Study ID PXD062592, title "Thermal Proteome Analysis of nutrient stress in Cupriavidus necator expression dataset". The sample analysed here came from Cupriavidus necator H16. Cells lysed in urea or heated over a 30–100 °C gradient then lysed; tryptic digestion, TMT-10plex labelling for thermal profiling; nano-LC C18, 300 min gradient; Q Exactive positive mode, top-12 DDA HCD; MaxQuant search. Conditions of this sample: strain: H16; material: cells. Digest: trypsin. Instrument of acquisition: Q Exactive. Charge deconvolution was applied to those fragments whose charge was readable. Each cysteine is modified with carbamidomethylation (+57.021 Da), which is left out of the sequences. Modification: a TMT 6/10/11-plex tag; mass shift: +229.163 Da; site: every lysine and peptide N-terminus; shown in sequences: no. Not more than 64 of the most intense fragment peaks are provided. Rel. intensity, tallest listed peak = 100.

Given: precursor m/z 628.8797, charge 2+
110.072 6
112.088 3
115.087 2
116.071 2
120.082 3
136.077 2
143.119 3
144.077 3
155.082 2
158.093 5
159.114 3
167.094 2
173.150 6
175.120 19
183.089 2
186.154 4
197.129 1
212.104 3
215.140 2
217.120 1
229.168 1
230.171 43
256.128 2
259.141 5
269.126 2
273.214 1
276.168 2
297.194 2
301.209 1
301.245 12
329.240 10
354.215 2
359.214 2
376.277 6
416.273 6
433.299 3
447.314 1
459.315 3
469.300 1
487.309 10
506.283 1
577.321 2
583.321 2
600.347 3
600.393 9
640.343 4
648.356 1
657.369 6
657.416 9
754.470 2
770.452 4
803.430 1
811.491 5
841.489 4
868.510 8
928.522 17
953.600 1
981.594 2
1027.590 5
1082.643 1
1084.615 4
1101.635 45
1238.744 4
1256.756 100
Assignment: VSALGPGGLTR (near certain, 99%)
Chemical formula: C52[13C]4H98N15[15N]O16; Theoretical neutral mass: 1255.7451 Da; Matched intensity: 70%; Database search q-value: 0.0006
Marked peaks: {"imm. R-NH3": 112.088, "y1-NH3": 158.093, "y1": 175.120, "GPG internal": 212.104, "cleaved tag": 230.171, "y2-NH3": 259.141, "GPGG internal": 269.126, "y2": 276.168, "a1": 301.245, "b1": 329.240, "b2": 416.273, "a3": 459.315, "b3-H2O": 469.300, "b3": 487.309, "y6-NH3": 583.321, "y6": 600.347, "b4": 600.393, "y7-NH3": 640.343, "y7": 657.369, "b5": 657.416, "b6": 754.470, "y8": 770.452, "b7": 811.491, "y9": 841.489, "b8": 868.510, "y10": 928.522, "a9": 953.600, "b9": 981.594, "b10": 1082.643, "parent": 1256.756}